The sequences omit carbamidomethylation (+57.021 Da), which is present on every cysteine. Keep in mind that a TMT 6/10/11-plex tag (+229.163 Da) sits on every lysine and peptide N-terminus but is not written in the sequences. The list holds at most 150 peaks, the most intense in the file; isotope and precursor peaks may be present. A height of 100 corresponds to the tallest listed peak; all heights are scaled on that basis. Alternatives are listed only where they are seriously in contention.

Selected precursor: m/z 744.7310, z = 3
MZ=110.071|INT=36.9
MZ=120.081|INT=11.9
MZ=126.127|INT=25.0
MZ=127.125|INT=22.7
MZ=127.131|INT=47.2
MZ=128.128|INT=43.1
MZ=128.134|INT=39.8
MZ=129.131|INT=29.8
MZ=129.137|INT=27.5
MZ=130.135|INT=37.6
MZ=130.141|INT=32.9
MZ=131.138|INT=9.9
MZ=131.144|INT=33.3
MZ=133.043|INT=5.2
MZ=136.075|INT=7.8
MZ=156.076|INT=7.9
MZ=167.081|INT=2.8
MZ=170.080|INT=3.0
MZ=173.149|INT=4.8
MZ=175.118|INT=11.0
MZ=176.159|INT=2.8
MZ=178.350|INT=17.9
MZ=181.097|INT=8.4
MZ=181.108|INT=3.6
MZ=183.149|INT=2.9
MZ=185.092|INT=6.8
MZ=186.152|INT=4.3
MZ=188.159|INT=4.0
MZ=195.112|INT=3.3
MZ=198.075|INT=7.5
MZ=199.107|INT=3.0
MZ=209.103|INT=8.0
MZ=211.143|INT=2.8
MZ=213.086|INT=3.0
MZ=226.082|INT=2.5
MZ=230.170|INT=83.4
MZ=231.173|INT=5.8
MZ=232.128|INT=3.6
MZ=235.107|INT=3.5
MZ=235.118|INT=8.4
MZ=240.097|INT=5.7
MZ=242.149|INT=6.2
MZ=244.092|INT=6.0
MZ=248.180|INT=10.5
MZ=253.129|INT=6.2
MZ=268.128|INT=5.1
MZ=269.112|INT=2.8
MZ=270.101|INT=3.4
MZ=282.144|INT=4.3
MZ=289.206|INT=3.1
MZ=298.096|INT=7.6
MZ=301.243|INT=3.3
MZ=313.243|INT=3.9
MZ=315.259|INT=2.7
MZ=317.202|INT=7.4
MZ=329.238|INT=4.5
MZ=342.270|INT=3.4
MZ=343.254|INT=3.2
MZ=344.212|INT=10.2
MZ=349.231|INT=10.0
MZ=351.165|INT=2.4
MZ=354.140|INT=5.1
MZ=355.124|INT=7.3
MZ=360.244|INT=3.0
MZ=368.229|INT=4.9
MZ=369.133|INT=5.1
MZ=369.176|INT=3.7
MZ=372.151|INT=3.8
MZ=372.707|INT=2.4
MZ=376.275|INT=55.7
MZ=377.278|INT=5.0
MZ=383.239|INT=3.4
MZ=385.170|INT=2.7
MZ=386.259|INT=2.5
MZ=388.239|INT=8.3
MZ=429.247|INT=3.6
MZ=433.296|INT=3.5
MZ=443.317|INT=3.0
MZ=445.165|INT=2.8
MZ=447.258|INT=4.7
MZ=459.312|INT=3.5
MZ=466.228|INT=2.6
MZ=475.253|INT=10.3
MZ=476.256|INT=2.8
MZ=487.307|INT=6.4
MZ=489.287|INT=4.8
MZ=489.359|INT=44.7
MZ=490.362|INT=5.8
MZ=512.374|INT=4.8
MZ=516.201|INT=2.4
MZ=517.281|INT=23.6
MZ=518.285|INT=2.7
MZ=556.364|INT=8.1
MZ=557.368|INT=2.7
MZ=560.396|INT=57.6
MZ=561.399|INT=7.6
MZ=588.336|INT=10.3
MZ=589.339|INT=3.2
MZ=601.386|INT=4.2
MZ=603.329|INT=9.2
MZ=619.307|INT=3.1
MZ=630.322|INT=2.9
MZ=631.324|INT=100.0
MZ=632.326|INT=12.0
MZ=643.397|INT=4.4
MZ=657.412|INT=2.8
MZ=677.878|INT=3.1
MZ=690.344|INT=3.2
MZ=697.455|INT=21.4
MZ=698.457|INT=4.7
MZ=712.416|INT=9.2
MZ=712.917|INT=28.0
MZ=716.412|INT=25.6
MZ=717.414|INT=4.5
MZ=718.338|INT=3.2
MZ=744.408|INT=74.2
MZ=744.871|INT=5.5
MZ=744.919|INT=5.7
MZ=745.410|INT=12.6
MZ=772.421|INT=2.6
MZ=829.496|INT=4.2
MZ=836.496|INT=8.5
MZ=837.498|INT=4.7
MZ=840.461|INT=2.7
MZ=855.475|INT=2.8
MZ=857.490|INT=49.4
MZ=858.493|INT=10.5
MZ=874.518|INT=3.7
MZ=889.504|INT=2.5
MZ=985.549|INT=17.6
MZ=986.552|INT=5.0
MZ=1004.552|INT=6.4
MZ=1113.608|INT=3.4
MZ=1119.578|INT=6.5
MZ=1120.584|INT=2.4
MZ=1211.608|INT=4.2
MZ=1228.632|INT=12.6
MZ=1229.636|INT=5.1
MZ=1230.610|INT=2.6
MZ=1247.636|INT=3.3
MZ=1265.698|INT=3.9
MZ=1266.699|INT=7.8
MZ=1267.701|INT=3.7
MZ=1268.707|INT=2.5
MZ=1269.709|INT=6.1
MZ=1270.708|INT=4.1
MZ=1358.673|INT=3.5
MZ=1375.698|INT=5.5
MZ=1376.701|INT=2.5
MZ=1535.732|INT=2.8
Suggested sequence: SAENILQQDFCHAIK, 0.99
Modified residues: only the fixed ones
Calculated mass: 2231.1774 Da
Explained intensity: 67%
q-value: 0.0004
Specificity: one end was not made by the enzyme
Residues the ladder does not order: none
Peak annotations:
| m/z | ion |
|---|---|
| 376.275 | y(1) |
| 489.359 | y(2) |
| 560.396 | y(3) |
| 697.455 | y(4) |
| 349.231 | y(4)^2 |
| 429.247 | y(5)^2 |
| 1004.552 | y(6) |
| 1119.578 | y(7) |
| 1247.636 | y(8) |
| 317.202 | b(1) |
| 388.239 | b(2) |
| 517.281 | b(3) |
| 631.324 | b(4) |
| 857.490 | b(6) |
| 985.549 | b(7) |
| 1113.608 | b(8) |
| 1228.632 | b(9) |
| 1375.698 | b(10) |
| 1535.732 | b(11) |
| 1230.610 | y(8)-NH3 |
| 840.461 | b(6)-NH3 |
| 1211.608 | b(9)-NH3 |
| 1358.673 | b(10)-NH3 |
| 289.206 | a(1) |
| 360.244 | a(2) |
| 489.287 | a(3) |
| 603.329 | a(4) |
| 829.496 | a(6) |
| 181.108 | HA-CO internal |
| 209.103 | HA internal |
| 226.082 | EN-H2O internal |
| 242.149 | LQ internal |
| 244.092 | EN internal |
| 270.101 | CH-CO internal |
| 298.096 | CH internal |
| 369.133 | CHA internal |
| 372.151 | QQD internal |
| 445.165 | FCH internal |
| 516.201 | FCHA internal |
| 110.071 | Imm-H |
| 120.081 | Imm-F |
| 133.043 | Imm-C(cam) |
| 230.170 | whole tag |
| 126.127 | reporter |
| 127.125 | reporter |
| 127.131 | reporter |
| 128.128 | reporter |
| 128.134 | reporter |
| 129.131 | reporter |
| 129.137 | reporter |
| 130.135 | reporter |
| 130.141 | reporter |
| 131.138 | reporter |
| 131.144 | reporter |
| 231.173 | whole tag iso1 |
| 377.278 | y(1) iso1 |
| 490.362 | y(2) iso1 |
| 518.285 | b(3) iso1 |
| 561.399 | y(3) iso1 |
| 632.326 | b(4) iso1 |
| 698.457 | y(4) iso1 |
| 858.493 | b(6) iso1 |
| 986.552 | b(7) iso1 |
| 1120.584 | y(7) iso1 |
| 1229.636 | b(9) iso1 |
| 1376.701 | b(10) iso1 |

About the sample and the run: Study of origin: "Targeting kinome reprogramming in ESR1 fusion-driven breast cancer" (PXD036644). Species in the dataset: Homo sapiens and Mus musculus. Sample conditions: material: patient-derived xenograft tumor; clinical group: ER-positive breast cancer; fraction: 04. Cleavage enzyme: trypsin. Instrument: LTQ Orbitrap (fragmentation by HCD).